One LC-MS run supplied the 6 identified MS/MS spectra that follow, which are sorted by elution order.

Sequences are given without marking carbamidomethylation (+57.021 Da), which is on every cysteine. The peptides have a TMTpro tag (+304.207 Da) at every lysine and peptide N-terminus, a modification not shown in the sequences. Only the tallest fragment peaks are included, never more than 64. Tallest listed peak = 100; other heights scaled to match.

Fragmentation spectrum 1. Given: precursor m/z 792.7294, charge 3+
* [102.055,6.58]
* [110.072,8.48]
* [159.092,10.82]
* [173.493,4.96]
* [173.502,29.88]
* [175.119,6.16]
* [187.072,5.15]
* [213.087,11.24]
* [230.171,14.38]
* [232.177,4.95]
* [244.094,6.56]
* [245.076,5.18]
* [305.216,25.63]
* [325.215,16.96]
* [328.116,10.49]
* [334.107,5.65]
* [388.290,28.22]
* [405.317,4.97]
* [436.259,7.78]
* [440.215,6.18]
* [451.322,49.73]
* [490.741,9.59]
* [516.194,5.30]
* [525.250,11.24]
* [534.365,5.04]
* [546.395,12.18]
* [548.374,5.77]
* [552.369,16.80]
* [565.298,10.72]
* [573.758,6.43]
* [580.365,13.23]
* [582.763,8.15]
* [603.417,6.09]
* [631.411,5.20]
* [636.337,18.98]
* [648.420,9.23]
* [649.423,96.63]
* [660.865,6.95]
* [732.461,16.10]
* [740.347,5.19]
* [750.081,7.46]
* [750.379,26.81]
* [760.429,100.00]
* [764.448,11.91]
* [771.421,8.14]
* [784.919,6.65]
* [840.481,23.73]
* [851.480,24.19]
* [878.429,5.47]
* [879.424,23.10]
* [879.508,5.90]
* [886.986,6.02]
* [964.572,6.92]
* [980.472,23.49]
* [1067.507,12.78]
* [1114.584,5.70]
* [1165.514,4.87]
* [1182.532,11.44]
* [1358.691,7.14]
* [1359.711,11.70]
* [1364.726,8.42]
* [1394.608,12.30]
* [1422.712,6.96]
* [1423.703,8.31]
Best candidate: MEANETSDETISDPTK
Certainty: high, 99%
Identified fragments:
* [102.055,6.58] (imm E)
* [110.072,8.48] (?)
* [159.092,10.82] (?)
* [173.493,4.96] (?)
* [173.502,29.88] (?)
* [175.119,6.16] (?)
* [187.072,5.15] (?)
* [213.087,11.24] (int(DP))
* [230.171,14.38] (?)
* [232.177,4.95] (?)
* [244.094,6.56] (int(NE))
* [245.076,5.18] (int(DE))
* [305.216,25.63] (tag ion)
* [325.215,16.96] (y3^2)
* [328.116,10.49] (?)
* [334.107,5.65] (?)
* [388.290,28.22] (?)
* [405.317,4.97] (?)
* [436.259,7.78] (b1)
* [440.215,6.18] (?)
* [451.322,49.73] (y1)
* [490.741,9.59] (?)
* [516.194,5.30] (?)
* [525.250,11.24] (?)
* [534.365,5.04] (?)
* [546.395,12.18] (?)
* [548.374,5.77] (?)
* [552.369,16.80] (y2)
* [565.298,10.72] (b2)
* [573.758,6.43] (?)
* [580.365,13.23] (?)
* [582.763,8.15] (?)
* [603.417,6.09] (?)
* [631.411,5.20] (y3-H2O)
* [636.337,18.98] (b3)
* [648.420,9.23] (?)
* [649.423,96.63] (y3)
* [660.865,6.95] (?)
* [732.461,16.10] (?)
* [740.347,5.19] (?)
* [750.081,7.46] (?)
* [750.379,26.81] (b4)
* [760.429,100.00] (?)
* [764.448,11.91] (y4)
* [771.421,8.14] (?)
* [784.919,6.65] (?)
* [840.481,23.73] (?)
* [851.480,24.19] (y5)
* [878.429,5.47] (?)
* [879.424,23.10] (b5)
* [879.508,5.90] (?)
* [886.986,6.02] (?)
* [964.572,6.92] (y6)
* [980.472,23.49] (b6)
* [1067.507,12.78] (b7)
* [1114.584,5.70] (?)
* [1165.514,4.87] (b8-NH3)
* [1182.532,11.44] (b8)
* [1358.691,7.14] (?)
* [1359.711,11.70] (?)
* [1364.726,8.42] (?)
* [1394.608,12.30] (b10-H2O)
* [1422.712,6.96] (?)
* [1423.703,8.31] (?)

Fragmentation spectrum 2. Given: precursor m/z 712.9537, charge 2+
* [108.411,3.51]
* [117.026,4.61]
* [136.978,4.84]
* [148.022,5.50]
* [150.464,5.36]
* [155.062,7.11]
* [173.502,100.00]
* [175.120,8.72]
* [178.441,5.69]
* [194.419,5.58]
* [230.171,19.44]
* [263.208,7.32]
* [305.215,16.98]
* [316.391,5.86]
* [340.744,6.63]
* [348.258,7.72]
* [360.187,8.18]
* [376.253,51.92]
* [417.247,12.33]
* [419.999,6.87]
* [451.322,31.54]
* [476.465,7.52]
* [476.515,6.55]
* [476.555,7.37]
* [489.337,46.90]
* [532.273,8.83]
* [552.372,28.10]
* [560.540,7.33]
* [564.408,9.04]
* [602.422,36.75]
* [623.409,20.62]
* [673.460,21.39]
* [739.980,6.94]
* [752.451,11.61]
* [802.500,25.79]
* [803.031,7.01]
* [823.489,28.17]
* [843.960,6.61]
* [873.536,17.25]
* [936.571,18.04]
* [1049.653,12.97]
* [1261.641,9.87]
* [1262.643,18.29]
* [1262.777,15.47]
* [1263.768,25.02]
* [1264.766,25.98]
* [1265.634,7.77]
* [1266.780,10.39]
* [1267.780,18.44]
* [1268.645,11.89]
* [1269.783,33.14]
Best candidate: ALIAEATK
Certainty: high, 99%
Identified fragments:
* [108.411,3.51] (?)
* [117.026,4.61] (?)
* [136.978,4.84] (?)
* [148.022,5.50] (?)
* [150.464,5.36] (?)
* [155.062,7.11] (?)
* [173.502,100.00] (?)
* [175.120,8.72] (?)
* [178.441,5.69] (?)
* [194.419,5.58] (?)
* [230.171,19.44] (?)
* [263.208,7.32] (?)
* [305.215,16.98] (tag ion)
* [316.391,5.86] (?)
* [340.744,6.63] (?)
* [348.258,7.72] (a1)
* [360.187,8.18] (?)
* [376.253,51.92] (b1)
* [417.247,12.33] (?)
* [419.999,6.87] (?)
* [451.322,31.54] (y1)
* [476.465,7.52] (?)
* [476.515,6.55] (?)
* [476.555,7.37] (?)
* [489.337,46.90] (b2)
* [532.273,8.83] (?)
* [552.372,28.10] (y2)
* [560.540,7.33] (?)
* [564.408,9.04] (?)
* [602.422,36.75] (b3)
* [623.409,20.62] (y3)
* [673.460,21.39] (b4)
* [739.980,6.94] (?)
* [752.451,11.61] (y4)
* [802.500,25.79] (b5)
* [803.031,7.01] (?)
* [823.489,28.17] (y5)
* [843.960,6.61] (?)
* [873.536,17.25] (b6)
* [936.571,18.04] (y6)
* [1049.653,12.97] (y7)
* [1261.641,9.87] (?)
* [1262.643,18.29] (?)
* [1262.777,15.47] (?)
* [1263.768,25.02] (?)
* [1264.766,25.98] (?)
* [1265.634,7.77] (?)
* [1266.780,10.39] (?)
* [1267.780,18.44] (?)
* [1268.645,11.89] (?)
* [1269.783,33.14] (?)

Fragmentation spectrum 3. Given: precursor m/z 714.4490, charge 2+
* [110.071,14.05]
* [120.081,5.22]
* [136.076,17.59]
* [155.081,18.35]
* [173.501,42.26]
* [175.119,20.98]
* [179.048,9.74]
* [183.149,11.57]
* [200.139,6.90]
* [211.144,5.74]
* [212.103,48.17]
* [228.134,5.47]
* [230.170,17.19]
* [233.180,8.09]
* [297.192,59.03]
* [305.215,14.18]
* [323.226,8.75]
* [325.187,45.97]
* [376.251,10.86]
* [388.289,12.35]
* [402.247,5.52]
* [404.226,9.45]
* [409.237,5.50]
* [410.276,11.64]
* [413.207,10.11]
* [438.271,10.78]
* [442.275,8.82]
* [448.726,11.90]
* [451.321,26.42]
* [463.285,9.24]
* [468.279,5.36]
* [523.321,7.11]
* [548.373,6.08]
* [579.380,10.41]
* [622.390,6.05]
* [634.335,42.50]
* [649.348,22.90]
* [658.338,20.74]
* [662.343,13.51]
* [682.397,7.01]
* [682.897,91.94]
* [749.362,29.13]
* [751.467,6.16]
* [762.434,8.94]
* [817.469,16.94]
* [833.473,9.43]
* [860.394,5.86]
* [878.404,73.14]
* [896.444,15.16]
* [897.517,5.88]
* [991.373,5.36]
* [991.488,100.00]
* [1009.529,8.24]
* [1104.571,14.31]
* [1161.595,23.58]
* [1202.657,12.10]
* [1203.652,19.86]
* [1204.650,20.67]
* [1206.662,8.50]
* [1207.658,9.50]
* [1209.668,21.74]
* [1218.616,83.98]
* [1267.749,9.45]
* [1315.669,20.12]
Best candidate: AFVNIQK
Certainty: fairly high, 90%
Identified fragments:
* [110.071,14.05] (?)
* [120.081,5.22] (imm F)
* [136.076,17.59] (?)
* [155.081,18.35] (?)
* [173.501,42.26] (?)
* [175.119,20.98] (?)
* [179.048,9.74] (?)
* [183.149,11.57] (?)
* [200.139,6.90] (?)
* [211.144,5.74] (?)
* [212.103,48.17] (?)
* [228.134,5.47] (?)
* [230.170,17.19] (?)
* [233.180,8.09] (?)
* [297.192,59.03] (?)
* [305.215,14.18] (tag ion)
* [323.226,8.75] (?)
* [325.187,45.97] (?)
* [376.251,10.86] (b1)
* [388.289,12.35] (?)
* [402.247,5.52] (?)
* [404.226,9.45] (?)
* [409.237,5.50] (?)
* [410.276,11.64] (?)
* [413.207,10.11] (?)
* [438.271,10.78] (?)
* [442.275,8.82] (?)
* [448.726,11.90] (?)
* [451.321,26.42] (y1)
* [463.285,9.24] (?)
* [468.279,5.36] (?)
* [523.321,7.11] (b2)
* [548.373,6.08] (?)
* [579.380,10.41] (y2)
* [622.390,6.05] (b3)
* [634.335,42.50] (?)
* [649.348,22.90] (?)
* [658.338,20.74] (?)
* [662.343,13.51] (?)
* [682.397,7.01] (?)
* [682.897,91.94] (?)
* [749.362,29.13] (?)
* [751.467,6.16] (?)
* [762.434,8.94] (?)
* [817.469,16.94] (?)
* [833.473,9.43] (?)
* [860.394,5.86] (?)
* [878.404,73.14] (?)
* [896.444,15.16] (?)
* [897.517,5.88] (?)
* [991.373,5.36] (?)
* [991.488,100.00] (?)
* [1009.529,8.24] (?)
* [1104.571,14.31] (?)
* [1161.595,23.58] (?)
* [1202.657,12.10] (?)
* [1203.652,19.86] (?)
* [1204.650,20.67] (?)
* [1206.662,8.50] (?)
* [1207.658,9.50] (?)
* [1209.668,21.74] (?)
* [1218.616,83.98] (?)
* [1267.749,9.45] (?)
* [1315.669,20.12] (?)

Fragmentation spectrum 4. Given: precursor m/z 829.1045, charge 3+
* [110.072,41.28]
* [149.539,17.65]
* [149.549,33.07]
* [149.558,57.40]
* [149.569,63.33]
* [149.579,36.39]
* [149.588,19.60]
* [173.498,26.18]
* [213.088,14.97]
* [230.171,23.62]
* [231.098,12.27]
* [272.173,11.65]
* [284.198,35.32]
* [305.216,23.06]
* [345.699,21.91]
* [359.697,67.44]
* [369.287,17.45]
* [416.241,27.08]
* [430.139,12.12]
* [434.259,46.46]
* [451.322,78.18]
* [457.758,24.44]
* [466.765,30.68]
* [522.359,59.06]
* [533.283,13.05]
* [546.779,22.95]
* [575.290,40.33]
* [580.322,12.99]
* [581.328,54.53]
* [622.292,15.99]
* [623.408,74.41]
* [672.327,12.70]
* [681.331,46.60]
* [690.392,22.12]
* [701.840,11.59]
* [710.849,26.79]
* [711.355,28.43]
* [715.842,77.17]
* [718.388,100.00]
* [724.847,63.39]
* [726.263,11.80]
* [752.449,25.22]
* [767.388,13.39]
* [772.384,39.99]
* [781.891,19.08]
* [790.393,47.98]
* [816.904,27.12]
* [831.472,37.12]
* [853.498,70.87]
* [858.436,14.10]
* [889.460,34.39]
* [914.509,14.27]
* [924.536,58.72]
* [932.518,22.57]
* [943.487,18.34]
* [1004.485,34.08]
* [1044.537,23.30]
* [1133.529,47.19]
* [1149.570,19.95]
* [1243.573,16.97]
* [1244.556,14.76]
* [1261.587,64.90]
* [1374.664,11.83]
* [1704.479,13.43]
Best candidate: EFHITCGPDSLATETAK
Certainty: high, 99%
Identified fragments:
* [110.072,41.28] (imm H)
* [149.539,17.65] (?)
* [149.549,33.07] (?)
* [149.558,57.40] (?)
* [149.569,63.33] (?)
* [149.579,36.39] (?)
* [149.588,19.60] (?)
* [173.498,26.18] (?)
* [213.088,14.97] (int(PD))
* [230.171,23.62] (?)
* [231.098,12.27] (int(TE))
* [272.173,11.65] (?)
* [284.198,35.32] (?)
* [305.216,23.06] (tag ion)
* [345.699,21.91] (?)
* [359.697,67.44] (b3^2)
* [369.287,17.45] (?)
* [416.241,27.08] (b4^2)
* [430.139,12.12] (int(CGPD))
* [434.259,46.46] (b1)
* [451.322,78.18] (y1)
* [457.758,24.44] (b5-H2O^2)
* [466.765,30.68] (b5^2)
* [522.359,59.06] (y2)
* [533.283,13.05] (?)
* [546.779,22.95] (b6^2)
* [575.290,40.33] (b7^2)
* [580.322,12.99] (?)
* [581.328,54.53] (b2)
* [622.292,15.99] (?)
* [623.408,74.41] (y3)
* [672.327,12.70] (b9-H2O^2)
* [681.331,46.60] (b9^2)
* [690.392,22.12] (a3)
* [701.840,11.59] (?)
* [710.849,26.79] (?)
* [711.355,28.43] (?)
* [715.842,77.17] (b10-H2O^2)
* [718.388,100.00] (b3)
* [724.847,63.39] (b10^2)
* [726.263,11.80] (?)
* [752.449,25.22] (y4)
* [767.388,13.39] (?)
* [772.384,39.99] (b11-H2O^2)
* [781.891,19.08] (?)
* [790.393,47.98] (?)
* [816.904,27.12] (b12^2)
* [831.472,37.12] (b4)
* [853.498,70.87] (y5)
* [858.436,14.10] (?)
* [889.460,34.39] (?)
* [914.509,14.27] (b5-H2O)
* [924.536,58.72] (y6)
* [932.518,22.57] (b5)
* [943.487,18.34] (?)
* [1004.485,34.08] (?)
* [1044.537,23.30] (?)
* [1133.529,47.19] (?)
* [1149.570,19.95] (b7)
* [1243.573,16.97] (?)
* [1244.556,14.76] (?)
* [1261.587,64.90] (?)
* [1374.664,11.83] (?)
* [1704.479,13.43] (?)

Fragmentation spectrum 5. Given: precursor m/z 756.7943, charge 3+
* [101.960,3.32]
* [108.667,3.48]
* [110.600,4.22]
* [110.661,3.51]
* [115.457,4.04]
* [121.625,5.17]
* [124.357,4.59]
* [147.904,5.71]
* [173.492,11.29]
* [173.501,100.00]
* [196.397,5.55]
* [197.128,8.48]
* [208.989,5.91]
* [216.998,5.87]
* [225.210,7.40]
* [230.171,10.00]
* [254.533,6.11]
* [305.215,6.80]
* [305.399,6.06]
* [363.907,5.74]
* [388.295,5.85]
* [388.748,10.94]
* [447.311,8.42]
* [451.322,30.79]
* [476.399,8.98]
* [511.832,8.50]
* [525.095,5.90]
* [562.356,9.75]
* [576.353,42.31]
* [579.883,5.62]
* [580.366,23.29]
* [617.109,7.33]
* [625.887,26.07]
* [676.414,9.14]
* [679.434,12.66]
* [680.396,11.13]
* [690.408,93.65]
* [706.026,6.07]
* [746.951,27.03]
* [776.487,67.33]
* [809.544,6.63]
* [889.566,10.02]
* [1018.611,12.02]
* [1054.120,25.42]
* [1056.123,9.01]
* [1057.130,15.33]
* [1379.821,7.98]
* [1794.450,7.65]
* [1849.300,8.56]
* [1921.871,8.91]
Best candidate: GKVEEVELPVEK
Certainty: high, 99%
Identified fragments:
* [101.960,3.32] (?)
* [108.667,3.48] (?)
* [110.600,4.22] (?)
* [110.661,3.51] (?)
* [115.457,4.04] (?)
* [121.625,5.17] (?)
* [124.357,4.59] (?)
* [147.904,5.71] (?)
* [173.492,11.29] (?)
* [173.501,100.00] (?)
* [196.397,5.55] (?)
* [197.128,8.48] (int(PV))
* [208.989,5.91] (?)
* [216.998,5.87] (?)
* [225.210,7.40] (?)
* [230.171,10.00] (?)
* [254.533,6.11] (?)
* [305.215,6.80] (tag ion)
* [305.399,6.06] (?)
* [363.907,5.74] (?)
* [388.295,5.85] (?)
* [388.748,10.94] (y4^2)
* [447.311,8.42] (b3^2)
* [451.322,30.79] (y1)
* [476.399,8.98] (?)
* [511.832,8.50] (b4^2)
* [525.095,5.90] (?)
* [562.356,9.75] (y2-H2O)
* [576.353,42.31] (b5^2)
* [579.883,5.62] (?)
* [580.366,23.29] (y2)
* [617.109,7.33] (?)
* [625.887,26.07] (b6^2)
* [676.414,9.14] (?)
* [679.434,12.66] (y3)
* [680.396,11.13] (?)
* [690.408,93.65] (b7^2)
* [706.026,6.07] (?)
* [746.951,27.03] (b8^2)
* [776.487,67.33] (y4)
* [809.544,6.63] (?)
* [889.566,10.02] (y5)
* [1018.611,12.02] (y6)
* [1054.120,25.42] (?)
* [1056.123,9.01] (?)
* [1057.130,15.33] (?)
* [1379.821,7.98] (b7)
* [1794.450,7.65] (?)
* [1849.300,8.56] (?)
* [1921.871,8.91] (?)

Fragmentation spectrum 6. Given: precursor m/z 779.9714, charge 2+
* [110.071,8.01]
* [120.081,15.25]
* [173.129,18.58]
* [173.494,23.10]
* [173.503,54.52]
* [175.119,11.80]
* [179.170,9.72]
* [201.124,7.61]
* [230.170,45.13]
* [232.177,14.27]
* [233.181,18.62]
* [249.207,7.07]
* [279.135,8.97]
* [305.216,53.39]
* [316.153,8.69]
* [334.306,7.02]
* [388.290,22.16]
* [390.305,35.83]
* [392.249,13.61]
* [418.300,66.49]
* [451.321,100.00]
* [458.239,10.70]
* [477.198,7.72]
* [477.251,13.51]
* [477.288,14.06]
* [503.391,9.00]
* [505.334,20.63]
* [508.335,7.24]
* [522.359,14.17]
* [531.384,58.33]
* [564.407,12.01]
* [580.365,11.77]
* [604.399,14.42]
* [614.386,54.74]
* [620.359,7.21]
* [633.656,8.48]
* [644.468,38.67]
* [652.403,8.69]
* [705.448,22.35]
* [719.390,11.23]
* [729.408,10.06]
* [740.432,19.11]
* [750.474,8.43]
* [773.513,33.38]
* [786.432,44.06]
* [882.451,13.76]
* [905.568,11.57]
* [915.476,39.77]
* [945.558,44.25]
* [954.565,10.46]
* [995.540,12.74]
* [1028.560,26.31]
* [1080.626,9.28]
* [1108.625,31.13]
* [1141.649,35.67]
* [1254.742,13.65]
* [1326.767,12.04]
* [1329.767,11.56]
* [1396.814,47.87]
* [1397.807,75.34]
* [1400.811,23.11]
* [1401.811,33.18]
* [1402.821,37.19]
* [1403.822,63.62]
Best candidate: LLIEGDYK
Certainty: high, 99%
Identified fragments:
* [110.071,8.01] (?)
* [120.081,15.25] (?)
* [173.129,18.58] (?)
* [173.494,23.10] (?)
* [173.503,54.52] (?)
* [175.119,11.80] (?)
* [179.170,9.72] (?)
* [201.124,7.61] (?)
* [230.170,45.13] (?)
* [232.177,14.27] (?)
* [233.181,18.62] (?)
* [249.207,7.07] (?)
* [279.135,8.97] (?)
* [305.216,53.39] (tag ion)
* [316.153,8.69] (?)
* [334.306,7.02] (?)
* [388.290,22.16] (?)
* [390.305,35.83] (a1)
* [392.249,13.61] (?)
* [418.300,66.49] (b1)
* [451.321,100.00] (y1)
* [458.239,10.70] (y5^2)
* [477.198,7.72] (?)
* [477.251,13.51] (?)
* [477.288,14.06] (?)
* [503.391,9.00] (a2)
* [505.334,20.63] (?)
* [508.335,7.24] (?)
* [522.359,14.17] (?)
* [531.384,58.33] (b2)
* [564.407,12.01] (?)
* [580.365,11.77] (?)
* [604.399,14.42] (?)
* [614.386,54.74] (y2)
* [620.359,7.21] (?)
* [633.656,8.48] (?)
* [644.468,38.67] (b3)
* [652.403,8.69] (?)
* [705.448,22.35] (?)
* [719.390,11.23] (?)
* [729.408,10.06] (y3)
* [740.432,19.11] (?)
* [750.474,8.43] (?)
* [773.513,33.38] (b4)
* [786.432,44.06] (y4)
* [882.451,13.76] (?)
* [905.568,11.57] (?)
* [915.476,39.77] (y5)
* [945.558,44.25] (b6)
* [954.565,10.46] (?)
* [995.540,12.74] (?)
* [1028.560,26.31] (y6)
* [1080.626,9.28] (a7)
* [1108.625,31.13] (b7)
* [1141.649,35.67] (y7)
* [1254.742,13.65] (?)
* [1326.767,12.04] (?)
* [1329.767,11.56] (?)
* [1396.814,47.87] (?)
* [1397.807,75.34] (?)
* [1400.811,23.11] (?)
* [1401.811,33.18] (?)
* [1402.821,37.19] (?)
* [1403.822,63.62] (?)
Likely co-fragmented peptide: SIVTLSMAK/2 at m/z 779.48, with b2 505.33 | y2 522.36 | b3 604.40 | b4 705.45 | y4 740.43 | b6 905.57 | y6 954.57

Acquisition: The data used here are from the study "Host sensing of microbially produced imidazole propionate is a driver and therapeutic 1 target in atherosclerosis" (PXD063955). The specimen is from Mus musculus. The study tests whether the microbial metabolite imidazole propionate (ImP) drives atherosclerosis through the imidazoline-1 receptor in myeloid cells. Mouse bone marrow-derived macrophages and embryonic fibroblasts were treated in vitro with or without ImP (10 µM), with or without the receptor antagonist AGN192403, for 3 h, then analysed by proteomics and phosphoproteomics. Proteolysis was carried out with trypsin. Fragmentation by HCD; spectra measured on Orbitrap Fusion.